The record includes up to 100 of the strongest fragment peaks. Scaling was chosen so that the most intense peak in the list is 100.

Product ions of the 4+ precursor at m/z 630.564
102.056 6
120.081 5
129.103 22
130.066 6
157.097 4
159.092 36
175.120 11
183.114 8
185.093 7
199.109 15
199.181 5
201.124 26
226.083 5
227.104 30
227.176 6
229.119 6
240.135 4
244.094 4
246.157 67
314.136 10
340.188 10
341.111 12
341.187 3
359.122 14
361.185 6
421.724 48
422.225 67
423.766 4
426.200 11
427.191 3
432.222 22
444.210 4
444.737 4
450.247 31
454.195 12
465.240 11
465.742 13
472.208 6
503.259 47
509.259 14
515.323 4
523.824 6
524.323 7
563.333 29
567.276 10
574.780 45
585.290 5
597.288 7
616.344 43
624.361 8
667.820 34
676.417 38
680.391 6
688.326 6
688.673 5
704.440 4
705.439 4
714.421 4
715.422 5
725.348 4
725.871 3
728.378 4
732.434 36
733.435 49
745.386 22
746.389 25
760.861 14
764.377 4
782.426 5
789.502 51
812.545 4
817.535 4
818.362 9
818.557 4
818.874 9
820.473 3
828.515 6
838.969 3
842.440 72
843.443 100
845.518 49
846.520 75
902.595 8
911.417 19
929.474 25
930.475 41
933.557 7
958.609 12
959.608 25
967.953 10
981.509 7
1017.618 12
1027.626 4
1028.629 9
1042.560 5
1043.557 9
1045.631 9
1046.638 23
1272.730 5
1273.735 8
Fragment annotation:
175.12 → y1
444.74 → y7^2+
509.26 → y8^2+
574.78 → y9^2+
667.82 → y10^2+
760.86 → y11^2+
911.42 → y13^2+
967.95 → y14^2+
764.38 → y17^3+
229.12 → b2
981.51 → b8-H2O
102.06 → a1
201.12 → a2
159.09 → immonium W
Rank 1: EVVEKIWDWWMEEGKNRER, 0.99
Modified residues: none; Elemental formula: C113H167N31O33S; Cleavages seen: 9 of 18; From protein: Sulfite reductase, dissimilatory-type subunit alpha (dsvA, P45574); Observed mass: 2518.227 Da; Order not shown by the fragments: E1-V2, V3-K5, W7-D8, E13-E18
Apparently also in the isolation window: KFETLLLLSPELAADAR/3 at m/z 629.70, with y2 246.16, y3 361.19, y4 432.22, y5 503.26, y6 616.34, b6 732.43, y7 745.39, y8 842.44, b7 845.52, y9 929.47, y10 1042.56, b9 1045.63

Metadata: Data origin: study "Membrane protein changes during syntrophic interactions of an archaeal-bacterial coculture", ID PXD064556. The study covers Nitratidesulfovibrio vulgaris str. Hildenborough and Methanococcus maripaludis S2. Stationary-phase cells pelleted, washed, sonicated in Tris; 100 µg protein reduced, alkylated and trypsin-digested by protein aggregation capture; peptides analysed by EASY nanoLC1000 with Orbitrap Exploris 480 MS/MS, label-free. Protease for the digest: trypsin. Data were collected with HCD fragmentation on Orbitrap Exploris 480.